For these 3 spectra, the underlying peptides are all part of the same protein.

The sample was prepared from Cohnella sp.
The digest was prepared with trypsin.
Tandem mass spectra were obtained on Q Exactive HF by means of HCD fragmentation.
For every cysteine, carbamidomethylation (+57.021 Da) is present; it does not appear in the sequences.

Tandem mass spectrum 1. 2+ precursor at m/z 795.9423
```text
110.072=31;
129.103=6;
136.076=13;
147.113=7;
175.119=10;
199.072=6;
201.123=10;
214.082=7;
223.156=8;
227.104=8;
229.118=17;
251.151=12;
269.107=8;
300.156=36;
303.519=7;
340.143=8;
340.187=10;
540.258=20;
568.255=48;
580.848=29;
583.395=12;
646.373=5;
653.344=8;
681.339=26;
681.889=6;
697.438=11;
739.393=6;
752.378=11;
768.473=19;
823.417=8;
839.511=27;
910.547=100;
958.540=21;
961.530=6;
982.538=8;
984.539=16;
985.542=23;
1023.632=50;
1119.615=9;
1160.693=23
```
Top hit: DIAMHIAAANPLVVR
ID confidence: 99%
Also possible: -
Annotated peaks:
- y1, 175.119
- y5, 583.395
- y6, 697.438
- y7, 768.473
- y8, 839.511
- y9, 910.547
- y10, 1023.632
- y11, 1160.693
- y11²⁺, 580.848
- y12²⁺, 646.373
- y13²⁺, 681.889
- b2, 229.118
- b3, 300.156
- b5, 568.255
- b6, 681.339
- b7, 752.378
- b8, 823.417
- a2, 201.123
- a5, 540.258
- a6, 653.344
- int HI-CO, 223.156
- int HI, 251.151
- int MH, 269.107
- int AMH, 340.143
- immonium H, 110.072

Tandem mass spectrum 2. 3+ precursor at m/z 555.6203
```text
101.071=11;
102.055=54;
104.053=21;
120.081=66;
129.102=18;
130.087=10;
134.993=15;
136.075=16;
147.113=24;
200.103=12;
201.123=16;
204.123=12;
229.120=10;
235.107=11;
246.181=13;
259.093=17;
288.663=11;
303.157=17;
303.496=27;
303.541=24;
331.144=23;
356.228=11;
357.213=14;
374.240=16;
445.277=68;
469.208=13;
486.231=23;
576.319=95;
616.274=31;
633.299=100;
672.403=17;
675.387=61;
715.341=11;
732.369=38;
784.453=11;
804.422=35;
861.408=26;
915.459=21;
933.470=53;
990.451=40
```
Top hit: KQDNFVEEVMAQVK
ID confidence: 90%
Also possible: -
Annotated peaks:
- y1, 147.113
- y2, 246.181
- y3, 374.240
- y4, 445.277
- y5, 576.319
- y5²⁺, 288.663
- y6, 675.387
- y7, 804.422
- y8, 933.470
- b4, 486.231
- b5, 633.299
- b6, 732.369
- b7, 861.408
- b8, 990.451
- y1-H2O, 129.102
- y1-NH3, 130.087
- y3-H2O, 356.228
- y3-NH3, 357.213
- y8-H2O, 915.459
- b2-H2O²⁺, 120.081
- b4-NH3, 469.208
- b4-NH3²⁺, 235.107
- b5-NH3, 616.274
- b6-NH3, 715.341
- int AQ, 200.103
- int VE-CO, 201.123
- int VE, 229.120
- int EE, 259.093
- int MAQ, 331.144
- immonium Q, 101.071
- immonium E, 102.055
- immonium M, 104.053

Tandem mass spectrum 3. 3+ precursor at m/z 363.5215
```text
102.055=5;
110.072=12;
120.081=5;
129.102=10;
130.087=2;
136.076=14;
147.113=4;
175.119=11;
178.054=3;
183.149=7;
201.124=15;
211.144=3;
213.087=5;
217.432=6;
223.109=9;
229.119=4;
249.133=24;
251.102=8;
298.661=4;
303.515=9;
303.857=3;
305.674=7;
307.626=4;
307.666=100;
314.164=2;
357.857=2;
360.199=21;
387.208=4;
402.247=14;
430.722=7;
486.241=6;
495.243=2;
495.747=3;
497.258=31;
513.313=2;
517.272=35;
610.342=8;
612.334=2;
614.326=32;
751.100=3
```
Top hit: VESYIHGAGR
ID confidence: 99%
Also possible: -
Annotated peaks:
- y1, 175.119
- y4, 360.199
- y5, 497.258
- y5²⁺, 249.133
- y6, 610.342
- y6²⁺, 305.674
- y7²⁺, 387.208
- y8²⁺, 430.722
- y9²⁺, 495.243
- b2, 229.119
- y9-H2O²⁺, 486.241
- a2, 201.124
- immonium E, 102.055
- immonium H, 110.072
- immonium Y, 136.076

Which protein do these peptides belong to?
Elongation factor Ts (tsf, A0ABT6TH80, Cohnella hashimotonis).

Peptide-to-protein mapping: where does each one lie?
VESYIHGAGR (61-70), DIAMHIAAANPLVVR (96-110), KQDNFVEEVMAQVK (202-215).

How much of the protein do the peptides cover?
39 of 216 residues; coverage 18%.